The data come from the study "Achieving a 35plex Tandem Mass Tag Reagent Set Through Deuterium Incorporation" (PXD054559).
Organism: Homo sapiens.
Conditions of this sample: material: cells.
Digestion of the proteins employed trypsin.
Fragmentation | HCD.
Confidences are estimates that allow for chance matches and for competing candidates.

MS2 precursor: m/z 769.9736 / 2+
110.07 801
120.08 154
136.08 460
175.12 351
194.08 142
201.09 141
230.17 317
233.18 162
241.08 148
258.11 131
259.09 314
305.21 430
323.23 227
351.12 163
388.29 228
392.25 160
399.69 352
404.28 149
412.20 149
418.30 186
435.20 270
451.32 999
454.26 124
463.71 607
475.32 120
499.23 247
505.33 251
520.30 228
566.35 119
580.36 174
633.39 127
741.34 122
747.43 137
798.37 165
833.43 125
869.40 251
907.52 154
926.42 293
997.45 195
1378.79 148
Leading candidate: (tmtpro)-SQINLIDK(tmtpro), 0.98
Chemical formula: C56[13C]14H121N13[15N]4O20 | Matched intensity: 22% | Cleavages seen: 6 of 7 | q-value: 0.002 | Protein's organism: Homo sapiens | Observed mass: 1537.933 Da
Peak identities: 305.21: cleaved tag | 392.25: b1 | 451.32: y1 | 520.30: b2 | 566.35: y2 | 633.39: b3 | 747.43: b4